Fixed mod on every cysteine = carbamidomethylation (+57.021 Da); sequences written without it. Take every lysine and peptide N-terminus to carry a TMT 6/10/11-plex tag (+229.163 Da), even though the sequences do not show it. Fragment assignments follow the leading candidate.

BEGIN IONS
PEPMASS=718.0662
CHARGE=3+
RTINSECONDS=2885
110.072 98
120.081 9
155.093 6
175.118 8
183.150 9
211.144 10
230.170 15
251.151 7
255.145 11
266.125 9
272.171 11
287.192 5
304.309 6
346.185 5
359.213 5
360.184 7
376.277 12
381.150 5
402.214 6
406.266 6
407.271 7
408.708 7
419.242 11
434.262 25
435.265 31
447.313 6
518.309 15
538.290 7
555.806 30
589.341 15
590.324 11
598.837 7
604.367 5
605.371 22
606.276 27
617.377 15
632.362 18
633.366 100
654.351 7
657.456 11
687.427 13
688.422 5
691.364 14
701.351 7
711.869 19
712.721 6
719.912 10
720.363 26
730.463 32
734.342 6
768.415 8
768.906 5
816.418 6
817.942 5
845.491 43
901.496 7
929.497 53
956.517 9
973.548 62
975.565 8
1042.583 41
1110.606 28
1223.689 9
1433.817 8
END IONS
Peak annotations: 175.118 y1, 272.171 y2, 419.242 y3, 518.309 y4, 617.377 y5, 730.463 y6, 845.491 y7, 973.548 y8, 1110.606 y9, 555.806 y9++, 1223.689 y10, 1433.817 y12, 359.213 b1, 606.276 b3, 816.418 b5, 929.497 b6, 1042.583 b7, 590.324 b8++, 654.351 b9++, 711.869 b10++, 768.415 b11++, 817.942 b12++, 255.145 y2-NH3, 402.214 y3-NH3, 956.517 y8-NH3, 701.351 b4-H2O, 901.496 a6, 183.150 IP-CO internal, 211.144 IP internal, 251.151 LH internal, 266.125 HQ internal, 381.150 HQD internal, 110.072 H immonium, 120.081 F immonium, 230.170 cleaved tag
Putative peptide: ECSIPLLHQDLVVFPR [confident, 99%]
Mods: only the fixed ones
Chemical formula: C95[13C]4H159N24[15N]O26S
Monoisotopic mass: 2151.1713 Da
Error: +2.5 ppm
Matched intensity: 62%
Bonds covered: 14 of 15
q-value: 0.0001
Protein match: Complement factor H (Cfh, Q91YB6)
Residues: 568-583
Species: Rattus norvegicus

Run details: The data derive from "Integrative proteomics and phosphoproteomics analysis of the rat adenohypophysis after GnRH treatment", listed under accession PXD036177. The sample is from Rattus norvegicus. Sample conditions: material: adenohypophysis; multiplexed conditions: negative control and GnRH (gonadorelin) treated. Digestion was done with trypsin. Tandem mass spectra were obtained on Q Exactive HF by means of HCD fragmentation.